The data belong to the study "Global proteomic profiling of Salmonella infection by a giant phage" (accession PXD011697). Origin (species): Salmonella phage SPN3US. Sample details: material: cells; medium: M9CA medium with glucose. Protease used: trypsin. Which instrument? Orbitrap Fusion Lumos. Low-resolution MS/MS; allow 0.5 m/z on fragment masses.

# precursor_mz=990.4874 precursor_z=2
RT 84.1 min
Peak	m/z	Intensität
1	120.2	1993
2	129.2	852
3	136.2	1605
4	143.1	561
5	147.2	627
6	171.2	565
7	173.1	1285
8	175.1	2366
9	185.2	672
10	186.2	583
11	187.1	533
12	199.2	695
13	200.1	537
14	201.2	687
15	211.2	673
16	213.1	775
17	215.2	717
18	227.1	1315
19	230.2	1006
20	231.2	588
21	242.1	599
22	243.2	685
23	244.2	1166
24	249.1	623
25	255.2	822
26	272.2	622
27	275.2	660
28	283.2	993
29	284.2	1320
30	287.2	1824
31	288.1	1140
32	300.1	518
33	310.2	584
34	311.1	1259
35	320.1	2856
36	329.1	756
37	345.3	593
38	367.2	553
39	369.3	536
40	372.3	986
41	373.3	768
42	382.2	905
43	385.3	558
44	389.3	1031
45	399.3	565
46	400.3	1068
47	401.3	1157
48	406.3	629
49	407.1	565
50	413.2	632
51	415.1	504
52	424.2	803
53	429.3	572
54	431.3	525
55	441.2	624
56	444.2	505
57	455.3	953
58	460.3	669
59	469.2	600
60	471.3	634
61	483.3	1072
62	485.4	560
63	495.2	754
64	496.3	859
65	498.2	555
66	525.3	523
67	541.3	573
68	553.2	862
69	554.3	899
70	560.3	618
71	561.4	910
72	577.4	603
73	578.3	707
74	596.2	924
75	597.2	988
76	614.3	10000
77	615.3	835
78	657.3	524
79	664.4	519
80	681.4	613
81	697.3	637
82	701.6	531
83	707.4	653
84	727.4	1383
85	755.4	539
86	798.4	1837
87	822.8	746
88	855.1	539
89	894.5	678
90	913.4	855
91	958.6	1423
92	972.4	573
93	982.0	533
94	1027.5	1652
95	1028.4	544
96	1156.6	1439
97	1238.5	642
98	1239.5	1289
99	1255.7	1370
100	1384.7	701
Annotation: y1 = 175.1, y3 = 389.3, y4 = 460.3, y6 = 614.3, y7 = 727.4, y8 = 798.4, y9 = 913.4, y10 = 1027.5, y11 = 1156.6, y12 = 1255.7, y13 = 1384.7, b2 = 173.1, b3 = 320.1, b4 = 483.3, b5 = 596.2, y2-H2O = 272.2, y3-NH3 = 372.3, y6-NH3 = 597.2, b5-H2O = 578.3, b6-H2O = 707.4, a4 = 455.3, a6 = 697.3, imm(F) = 120.2, imm(Y) = 136.2, y6 isotope = 615.3, y10 isotope = 1028.4
Peptide: TAFYLEVENDALPGAVDR
Estimated confidence: 99%
Mods: none; Theoretical neutral mass: 1978.9636 Da; Bonds covered: 14 of 17; Precursor neutral mass: 1978.960 Da; Order not shown by the fragments: T1-A2, P13-G14, V16-D17